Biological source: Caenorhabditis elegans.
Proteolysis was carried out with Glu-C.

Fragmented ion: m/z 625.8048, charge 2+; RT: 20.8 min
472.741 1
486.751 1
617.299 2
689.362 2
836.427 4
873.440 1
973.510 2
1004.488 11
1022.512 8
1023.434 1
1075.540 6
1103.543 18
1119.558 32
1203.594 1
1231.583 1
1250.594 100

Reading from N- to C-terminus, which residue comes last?
That is glutamate (E).

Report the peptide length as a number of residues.
Residues: 10.

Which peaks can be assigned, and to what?
ion	m/z
prec-NH3++	617.299
y6	689.362
y7	836.427
b8	1004.488
y8	1022.512
b9	1103.543
y9	1119.558
prec	1250.594

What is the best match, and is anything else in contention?
MPWFKGWAVE [99%]

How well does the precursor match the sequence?
The m/z should be 625.8050 in theory, so the error is -0.3 ppm.

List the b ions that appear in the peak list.
b8 and b9.

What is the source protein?
Elongation factor 1-alpha (eef-1A.1, P53013), residues 208 to 217.